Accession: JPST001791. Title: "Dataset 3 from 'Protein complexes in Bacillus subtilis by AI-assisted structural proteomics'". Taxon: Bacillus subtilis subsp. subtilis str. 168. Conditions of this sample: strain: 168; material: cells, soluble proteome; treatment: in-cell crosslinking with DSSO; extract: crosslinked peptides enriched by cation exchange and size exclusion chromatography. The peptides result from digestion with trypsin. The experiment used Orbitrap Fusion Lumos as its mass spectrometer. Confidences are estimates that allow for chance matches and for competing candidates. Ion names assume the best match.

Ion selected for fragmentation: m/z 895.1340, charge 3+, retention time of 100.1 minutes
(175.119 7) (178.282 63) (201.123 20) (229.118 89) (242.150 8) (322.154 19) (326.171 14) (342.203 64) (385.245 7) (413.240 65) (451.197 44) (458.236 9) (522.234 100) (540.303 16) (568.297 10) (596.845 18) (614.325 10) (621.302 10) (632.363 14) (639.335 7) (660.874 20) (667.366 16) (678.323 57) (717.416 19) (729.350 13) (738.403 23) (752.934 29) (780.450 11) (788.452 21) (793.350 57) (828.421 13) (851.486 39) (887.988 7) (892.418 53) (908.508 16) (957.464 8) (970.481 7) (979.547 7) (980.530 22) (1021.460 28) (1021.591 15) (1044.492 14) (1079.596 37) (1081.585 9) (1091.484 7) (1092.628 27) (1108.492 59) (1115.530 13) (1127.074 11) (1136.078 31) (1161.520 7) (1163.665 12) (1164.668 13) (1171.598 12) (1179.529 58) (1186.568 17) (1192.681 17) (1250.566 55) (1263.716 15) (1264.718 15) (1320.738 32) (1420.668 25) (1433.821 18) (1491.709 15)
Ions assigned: 175.119: y(1); 322.154: y(2); 451.197: y(3); 522.234: y(4); 621.302: y(5); 678.323: y(6); 793.350: y(7); 892.418: y(8); 1021.460: y(9); 1108.492: y(10); 1179.529: y(11); 1250.566: y(12); 1420.668: y(14); 1491.709: y(15); 1136.078: y(22)^2+; 1171.598: y(23)^2+; 229.118: b(2); 342.203: b(3); 413.240: b(4); 639.335: b(6); 738.403: b(7); 851.486: b(8); 980.530: b(9); 1079.596: b(10); 1192.681: b(11); 1263.716: b(12); 1320.738: b(13); 1433.821: b(14); 458.236: y(4)-64; 614.325: y(6)-64; 729.350: y(7)-64; 828.421: y(8)-64; 957.464: y(9)-64; 1044.492: y(10)-64; 1115.530: y(11)-64; 1161.520: y(11)-18; 1186.568: y(12)-64; 1127.074: y(22)-18^2+; 201.123: a(2); 385.245: a(4); 242.150: int IAG; 326.171: int PEV; 568.297: int PEVIE; 667.366: int PEVIEV; 1264.718: b(12) 13C
Potential peptides:
1. VEIAPEVIEVIAGIAASEVDGVAEM[Oxidation]R (99%)
PTMs: oxidation on M25 | Calculated mass: 2682.3786 Da | Precursor mass error: +0.6 ppm | Bond coverage: 23 of 25 | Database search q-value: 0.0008 | Source protein: Uncharacterized protein YqhY (yqhY, P54519) | Position in protein: 19-44 | Organism: Bacillus subtilis | Neutral mass: 2682.380 Da | Residues the ladder does not order: V1-E2, P5-E6